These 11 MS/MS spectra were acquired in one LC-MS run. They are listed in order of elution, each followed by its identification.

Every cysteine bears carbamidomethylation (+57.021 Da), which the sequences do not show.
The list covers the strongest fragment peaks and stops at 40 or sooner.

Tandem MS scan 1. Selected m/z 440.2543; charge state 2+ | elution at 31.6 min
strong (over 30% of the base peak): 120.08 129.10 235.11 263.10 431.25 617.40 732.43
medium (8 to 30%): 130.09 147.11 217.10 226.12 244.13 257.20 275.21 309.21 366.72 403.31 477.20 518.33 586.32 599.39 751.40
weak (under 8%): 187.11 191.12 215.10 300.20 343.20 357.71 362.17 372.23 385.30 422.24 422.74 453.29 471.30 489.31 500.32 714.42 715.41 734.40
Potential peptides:
1. FDVDKKK, high, 99%
PTMs: none | Chemical formula: C40H66N10O12 | From protein: Succinyl-CoA:3-ketoacid coenzyme A transferase 1, mitochondrial (OXCT1, P55809)
Fragment assignments:
147.11: y1
275.21: y2
403.31: y3
518.33: y4
617.40: y5
309.21: y5(2+)
732.43: y6
366.72: y6(2+)
263.10: b2
362.17: b3
477.20: b4
129.10: y1-H2O
130.09: y1-NH3
257.20: y2-H2O
385.30: y3-H2O
500.32: y4-H2O
599.39: y5-H2O
300.20: y5-H2O(2+)
714.42: y6-H2O
715.41: y6-NH3
357.71: y6-H2O(2+)
235.11: a2
431.25: p-H2O(2+)
187.11: int. DV-CO
215.10: int. DV
244.13: int. DK
343.20: int. VDK
372.23: int. DKK
471.30: int. VDKK
120.08: immonium F

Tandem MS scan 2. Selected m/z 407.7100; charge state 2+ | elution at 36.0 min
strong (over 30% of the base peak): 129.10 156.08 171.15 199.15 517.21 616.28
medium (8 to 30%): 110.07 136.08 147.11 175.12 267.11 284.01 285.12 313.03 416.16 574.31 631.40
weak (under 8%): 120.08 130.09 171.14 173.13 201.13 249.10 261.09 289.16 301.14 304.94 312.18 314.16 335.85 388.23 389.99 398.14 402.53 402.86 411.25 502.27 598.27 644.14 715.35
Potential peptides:
1. VVVTMQ(+0.98)H, fairly high, 90%
PTMs: deamidation on Q6 | Chemical formula: C35H59N9O11S | From protein: Succinyl-CoA:3-ketoacid coenzyme A transferase 2, mitochondrial (OXCT2, Q9BYC2)
Fragment assignments:
156.08: y1
285.12: y2
416.16: y3
517.21: y4
616.28: y5
715.35: y6
199.15: b2
267.11: y2-H2O
598.27: y5-H2O
171.15: a2
173.13: int. VT-CO
201.13: int. VT
261.09: int. MQ(+0.98)
110.07: immonium H

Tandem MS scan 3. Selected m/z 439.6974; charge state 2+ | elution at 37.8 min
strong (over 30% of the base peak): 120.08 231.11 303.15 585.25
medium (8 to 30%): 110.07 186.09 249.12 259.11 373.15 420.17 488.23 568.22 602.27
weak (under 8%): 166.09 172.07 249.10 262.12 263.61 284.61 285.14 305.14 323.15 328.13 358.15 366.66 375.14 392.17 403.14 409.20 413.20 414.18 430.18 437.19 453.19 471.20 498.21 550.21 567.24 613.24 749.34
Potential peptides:
1. EFNGQHF, high, 99%
PTMs: none | Chemical formula: C40H51N11O12 | From protein: Succinyl-CoA:3-ketoacid coenzyme A transferase 1, mitochondrial (OXCT1, P55809)
Fragment assignments:
166.09: y1
303.15: y2
488.23: y4
602.27: y5
749.34: y6
285.14: y2-H2O
413.20: y3-H2O
414.18: y3-NH3
471.20: y4-NH3
585.25: y5-NH3
366.66: y6-NH3(2+)
259.11: b2-H2O
373.15: b3-H2O
430.18: b4-H2O
249.12: a2
172.07: int. NG
262.12: int. FN
323.15: int. GQH
437.19: int. NGQH
110.07: immonium H
120.08: immonium F

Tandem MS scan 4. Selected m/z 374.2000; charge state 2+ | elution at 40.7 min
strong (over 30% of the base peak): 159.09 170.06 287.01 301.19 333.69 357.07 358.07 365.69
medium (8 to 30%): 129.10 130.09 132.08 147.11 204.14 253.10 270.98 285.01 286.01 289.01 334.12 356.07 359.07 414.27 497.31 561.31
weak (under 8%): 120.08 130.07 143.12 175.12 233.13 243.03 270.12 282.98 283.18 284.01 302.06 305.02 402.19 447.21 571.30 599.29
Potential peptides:
1. WM(+15.99)IPGK, high, 99%
PTMs: oxidation on M2 | Chemical formula: C35H54N8O8S
Fragment assignments:
147.11: y1
204.14: y2
301.19: y3
414.27: y4
561.31: y5
334.12: b2
447.21: b3
129.10: y1-H2O
130.09: y1-NH3
283.18: y3-H2O
497.31: y5-CH4SO
270.12: b2-CH4SO
365.69: p-NH3(2+)
159.09: immonium W

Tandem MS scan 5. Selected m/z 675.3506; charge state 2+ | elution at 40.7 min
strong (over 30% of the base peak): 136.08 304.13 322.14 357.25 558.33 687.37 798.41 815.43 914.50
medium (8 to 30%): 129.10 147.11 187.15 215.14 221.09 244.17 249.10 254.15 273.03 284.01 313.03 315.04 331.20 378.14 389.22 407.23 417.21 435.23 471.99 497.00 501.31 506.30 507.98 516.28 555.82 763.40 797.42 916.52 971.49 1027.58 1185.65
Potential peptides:
1. YGTLVQEGGSPIK selected as M+1, fairly high, 90%
PTMs: none | Chemical formula: C60H97N15O20 | From protein: Succinyl-CoA:3-ketoacid coenzyme A transferase 1, mitochondrial (OXCT1, P55809)
Fragment assignments:
147.11: y1
357.25: y3
501.31: y5
558.33: y6
687.37: y7
815.43: y8
914.50: y9
1027.58: y10
1185.65: y12
221.09: b2
322.14: b3
435.23: b4
129.10: y1-H2O
797.42: y8-H2O
798.41: y8-NH3
555.82: y11-H2O(2+)
304.13: b3-H2O
417.21: b4-H2O
516.28: b5-H2O
407.23: a4
187.15: int. TL-CO
215.14: int. TL
136.08: immonium Y

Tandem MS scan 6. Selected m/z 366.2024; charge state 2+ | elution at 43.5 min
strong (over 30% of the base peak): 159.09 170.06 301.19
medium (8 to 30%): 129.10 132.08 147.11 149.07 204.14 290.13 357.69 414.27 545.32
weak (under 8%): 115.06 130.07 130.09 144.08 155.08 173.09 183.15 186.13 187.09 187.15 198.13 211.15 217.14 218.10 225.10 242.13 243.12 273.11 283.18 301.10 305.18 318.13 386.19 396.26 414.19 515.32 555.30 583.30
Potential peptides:
1. WMIPGK, high, 99%
PTMs: none | Chemical formula: C35H54N8O7S
Fragment assignments:
147.11: y1
204.14: y2
301.19: y3
414.27: y4
545.32: y5
318.13: b2
129.10: y1-H2O
130.09: y1-NH3
186.13: y2-H2O
283.18: y3-H2O
396.26: y4-H2O
290.13: a2
357.69: p-NH3(2+)
155.08: int. PG
183.15: int. IP-CO
211.15: int. IP
159.09: immonium W

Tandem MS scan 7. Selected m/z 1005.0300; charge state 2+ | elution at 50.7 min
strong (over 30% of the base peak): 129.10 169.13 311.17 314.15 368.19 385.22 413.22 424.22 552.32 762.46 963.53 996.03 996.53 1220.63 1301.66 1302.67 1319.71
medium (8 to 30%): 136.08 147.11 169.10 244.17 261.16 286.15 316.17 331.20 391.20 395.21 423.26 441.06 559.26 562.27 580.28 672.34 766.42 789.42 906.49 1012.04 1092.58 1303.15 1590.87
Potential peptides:
1. PTGYGTLVQEGGSPIKYNK, high, 99%
PTMs: none | Chemical formula: C90H141N23O29 | From protein: Succinyl-CoA:3-ketoacid coenzyme A transferase 1, mitochondrial (OXCT1, P55809)
Fragment assignments:
147.11: y1
261.16: y2
424.22: y3
552.32: y4
762.46: y6
963.53: y9
1092.58: y10
1220.63: y11
1319.71: y12
1590.87: y15
789.42: b8
129.10: y1-H2O
1302.67: y12-NH3
559.26: b6-H2O
672.34: b7-H2O
996.03: p-H2O(2+)
996.53: p-NH3(2+)
136.08: immonium Y

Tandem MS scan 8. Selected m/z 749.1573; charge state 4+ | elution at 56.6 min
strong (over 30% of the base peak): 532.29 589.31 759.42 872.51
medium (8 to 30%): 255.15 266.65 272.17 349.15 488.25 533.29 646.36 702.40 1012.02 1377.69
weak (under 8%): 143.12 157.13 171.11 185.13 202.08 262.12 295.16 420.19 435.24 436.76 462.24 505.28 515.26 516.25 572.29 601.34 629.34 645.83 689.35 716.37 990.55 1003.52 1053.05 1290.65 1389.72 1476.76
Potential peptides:
1. LASNFISPNITVHLQSENGVLGLGPYPR, fairly high, 90%
PTMs: none | Chemical formula: C135H213N37O40 | From protein: Succinyl-CoA:3-ketoacid coenzyme A transferase 1, mitochondrial (OXCT1, P55809)
Fragment assignments:
272.17: y2
435.24: y3
532.29: y4
266.65: y4(2+)
589.31: y5
295.16: y5(2+)
702.40: y6
759.42: y7
872.51: y8
436.76: y8(2+)
185.13: b2
646.36: b6
1012.02: b19(2+)
255.15: y2-NH3
572.29: y5-NH3
515.26: b5-H2O
516.25: b5-NH3
629.34: b6-NH3
716.37: b7-NH3
1003.52: b19-NH3(2+)
1053.05: b20-NH3(2+)
157.13: a2
143.12: int. LG-CO
171.11: int. LG
202.08: int. SN
262.12: int. NF
349.15: int. SNF
420.19: int. ASNF
462.24: int. SNFI

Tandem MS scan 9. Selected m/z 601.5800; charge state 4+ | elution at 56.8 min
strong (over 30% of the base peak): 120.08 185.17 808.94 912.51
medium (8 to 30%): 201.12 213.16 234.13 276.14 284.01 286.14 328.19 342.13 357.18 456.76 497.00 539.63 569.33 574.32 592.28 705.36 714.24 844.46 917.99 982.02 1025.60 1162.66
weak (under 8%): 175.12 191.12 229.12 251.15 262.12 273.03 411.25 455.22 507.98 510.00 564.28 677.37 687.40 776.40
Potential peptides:
1. IVDIGAFAPEDIHIPQIYVHR, high, 99%
PTMs: none | Chemical formula: C112H171N29O30 | From protein: Succinyl-CoA:3-ketoacid coenzyme A transferase 1, mitochondrial (OXCT1, P55809)
Fragment assignments:
175.12: y1
411.25: y3
574.32: y4
687.40: y5
912.51: y7
456.76: y7(2+)
1025.60: y8
1162.66: y9
808.94: y13(2+)
539.63: y13(3+)
844.46: y14(2+)
917.99: y15(2+)
982.02: y17(2+)
213.16: b2
328.19: b3
569.33: b6
185.17: a2
201.12: int. DI-CO
229.12: int. DI
251.15: int. IH
276.14: int. GAF
286.14: int. DIG
342.13: int. PED
357.18: int. DIGA
455.22: int. PEDI
592.28: int. PEDIH
705.36: int. PEDIHI
120.08: immonium F

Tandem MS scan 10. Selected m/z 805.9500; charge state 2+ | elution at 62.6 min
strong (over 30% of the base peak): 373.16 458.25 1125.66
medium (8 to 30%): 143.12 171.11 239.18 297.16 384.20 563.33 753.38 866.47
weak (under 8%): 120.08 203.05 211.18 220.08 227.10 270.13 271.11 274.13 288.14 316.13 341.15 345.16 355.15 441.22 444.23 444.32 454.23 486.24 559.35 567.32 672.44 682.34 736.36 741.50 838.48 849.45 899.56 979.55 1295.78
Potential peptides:
1. (+42.01)-LCGIPENLIDALLK, high, 99%
PTMs: acetylation on the N-terminus | Chemical formula: C72H123N17O22S | From protein: Succinyl-CoA:3-ketoacid coenzyme A transferase 1, mitochondrial (OXCT1, P55809)
Fragment assignments:
444.32: y4
559.35: y5
672.44: y6
899.56: y8
1125.66: y10
563.33: y10(2+)
1295.78: y12
316.13: b2
373.16: b3
486.24: b4
355.15: b3-H2O
288.14: a2
345.16: a3
458.25: a4
143.12: int. GI-CO
171.11: int. GI
227.10: int. PE
341.15: int. PEN
454.23: int. IPEN
567.32: int. PENLI
682.34: int. PENLID

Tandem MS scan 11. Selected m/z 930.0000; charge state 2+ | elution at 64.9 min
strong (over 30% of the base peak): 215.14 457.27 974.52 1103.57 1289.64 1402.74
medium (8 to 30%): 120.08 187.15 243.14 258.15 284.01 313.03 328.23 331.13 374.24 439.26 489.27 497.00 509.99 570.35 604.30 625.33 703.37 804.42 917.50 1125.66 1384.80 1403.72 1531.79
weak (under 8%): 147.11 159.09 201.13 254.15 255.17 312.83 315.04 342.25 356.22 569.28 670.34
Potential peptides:
1. TLIELWEGLTVDDVQK, high, 99%
PTMs: none | Chemical formula: C84H135N19O28 | From protein: Succinyl-CoA:3-ketoacid coenzyme A transferase 1, mitochondrial (OXCT1, P55809)
Fragment assignments:
147.11: y1
374.24: y3
489.27: y4
604.30: y5
703.37: y6
804.42: y7
917.50: y8
974.52: y9
1103.57: y10
1289.64: y11
1402.74: y12
1531.79: y13
215.14: b2
328.23: b3
457.27: b4
570.35: b5
258.15: y2-NH3
439.26: b4-H2O
187.15: a2
201.13: int. TV
243.14: int. IE
356.22: int. LIE
159.09: immonium W

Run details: The sample was sourced from Homo sapiens. Ions fragmented via HCD.